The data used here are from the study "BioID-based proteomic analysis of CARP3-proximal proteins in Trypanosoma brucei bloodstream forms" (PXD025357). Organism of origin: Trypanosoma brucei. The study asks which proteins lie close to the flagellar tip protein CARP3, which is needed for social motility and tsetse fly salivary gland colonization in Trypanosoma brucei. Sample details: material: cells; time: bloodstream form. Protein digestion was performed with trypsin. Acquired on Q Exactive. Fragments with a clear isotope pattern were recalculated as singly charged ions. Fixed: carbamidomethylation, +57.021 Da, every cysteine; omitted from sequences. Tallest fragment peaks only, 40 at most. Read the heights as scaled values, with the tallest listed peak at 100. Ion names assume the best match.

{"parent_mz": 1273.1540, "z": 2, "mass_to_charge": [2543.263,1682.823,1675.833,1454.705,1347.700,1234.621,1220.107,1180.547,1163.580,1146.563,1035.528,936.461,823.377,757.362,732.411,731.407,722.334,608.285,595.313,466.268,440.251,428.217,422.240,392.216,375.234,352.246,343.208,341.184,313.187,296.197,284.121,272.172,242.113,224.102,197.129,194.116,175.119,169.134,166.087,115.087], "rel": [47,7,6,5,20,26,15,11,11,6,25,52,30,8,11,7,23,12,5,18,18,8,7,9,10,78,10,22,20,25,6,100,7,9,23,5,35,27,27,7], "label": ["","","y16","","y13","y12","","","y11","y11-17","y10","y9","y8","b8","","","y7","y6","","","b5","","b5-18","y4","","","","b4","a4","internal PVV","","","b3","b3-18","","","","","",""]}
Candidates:
- GSPVVSETINDVLAQVLTNTDGSTK	99%
Molecular formula: C107H181N29O42 | Calculated mass: 2544.2919 Da | Intensity explained: 42% | Bonds covered: 14 of 24 | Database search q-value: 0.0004 | From protein: AP-1 complex subunit gamma (Tb04.5E12.910, Q580A4) | Position in protein: 260-284 | Organism: Trypanosoma brucei